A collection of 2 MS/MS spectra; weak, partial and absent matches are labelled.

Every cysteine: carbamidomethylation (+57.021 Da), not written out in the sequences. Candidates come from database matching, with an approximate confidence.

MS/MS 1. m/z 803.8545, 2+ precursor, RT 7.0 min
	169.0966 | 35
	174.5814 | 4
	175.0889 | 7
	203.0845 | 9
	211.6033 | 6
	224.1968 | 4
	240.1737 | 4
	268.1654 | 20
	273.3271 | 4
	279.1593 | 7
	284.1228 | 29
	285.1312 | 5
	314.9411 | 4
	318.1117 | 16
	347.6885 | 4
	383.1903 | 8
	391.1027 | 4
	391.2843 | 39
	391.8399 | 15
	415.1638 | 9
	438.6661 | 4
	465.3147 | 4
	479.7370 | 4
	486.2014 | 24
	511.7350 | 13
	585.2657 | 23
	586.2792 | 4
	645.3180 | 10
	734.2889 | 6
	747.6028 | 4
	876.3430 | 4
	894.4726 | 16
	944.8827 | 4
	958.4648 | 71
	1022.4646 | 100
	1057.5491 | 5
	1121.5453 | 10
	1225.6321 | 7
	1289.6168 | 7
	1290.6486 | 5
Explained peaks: {"internal-PA": 169.0966, "a2": 175.0889, "b2": 203.0845, "internal-PAV": 268.1654, "internal-DPA": 284.1228, "b3": 318.1117, "internal-DPAV": 383.1903, "b4": 415.1638, "y9-CH4SO++": 479.7370, "b5": 486.2014, "y9++": 511.7350, "b6": 585.2657, "y12++": 645.3180, "internal-PNM[Oxidation]M[Oxidation]ID": 734.2889, "y9-CH4SO": 958.4648, "y9": 1022.4646, "y12": 1289.6168}
Best match: AMDPAVPNM[Oxidation]M[Oxidation]IDAAK
Est. probability: 80%

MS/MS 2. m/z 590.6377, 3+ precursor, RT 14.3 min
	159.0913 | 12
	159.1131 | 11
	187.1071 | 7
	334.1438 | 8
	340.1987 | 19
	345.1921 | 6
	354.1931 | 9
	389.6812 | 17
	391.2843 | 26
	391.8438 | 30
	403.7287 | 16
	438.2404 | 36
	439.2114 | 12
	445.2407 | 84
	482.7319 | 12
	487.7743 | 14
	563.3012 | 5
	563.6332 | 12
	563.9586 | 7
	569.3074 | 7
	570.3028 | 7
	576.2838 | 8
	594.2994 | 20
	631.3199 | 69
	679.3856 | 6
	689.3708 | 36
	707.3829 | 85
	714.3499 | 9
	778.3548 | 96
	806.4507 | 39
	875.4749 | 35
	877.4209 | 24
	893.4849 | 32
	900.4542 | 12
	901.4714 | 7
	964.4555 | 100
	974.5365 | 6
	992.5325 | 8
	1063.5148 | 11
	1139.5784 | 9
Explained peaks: {"imm. W": 159.0913, "internal-VS-CO": 159.1131, "internal-VS": 187.1071, "internal-SVM[Oxidation]": 334.1438, "b7-H2O++": 345.1921, "b7++": 354.1931, "y6++": 389.6812, "b8++": 403.7287, "b9-H2O++": 438.2404, "y7++": 439.2114, "y4": 445.2407, "y8++": 482.7319, "b10-H2O++": 487.7743, "precursor-CH4SO+++": 569.3074, "b11++": 570.3028, "b6-H2O": 576.2838, "b6": 594.2994, "y5": 631.3199, "a7": 679.3856, "b7-H2O": 689.3708, "b7": 707.3829, "y6": 778.3548, "b8": 806.4507, "b9-H2O": 875.4749, "y7": 877.4209, "b9": 893.4849, "y8-CH4SO": 900.4542, "y8": 964.4555, "b10-H2O": 974.5365, "y9": 1063.5148, "b11": 1139.5784}
Best match: QLHAGSLVSVM[Oxidation]WPNSK
Est. probability: 90%
Calculated monoisotopic mass: 1768.8930 Da; Mass error: -1.0 ppm; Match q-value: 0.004; Protein match: Mitofusin-2 (MFN2, O95140); Order not fixed by the main ion series: Q1-S6, P13-K16

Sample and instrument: Species sampled: Homo sapiens. Sample details: material: purified recombinant proteins (DIAPH1 inhibitory domain and MFN2 cytosolic GTPase domain). Enzyme: trypsin. Instrument: LTQ Orbitrap Velos, HCD.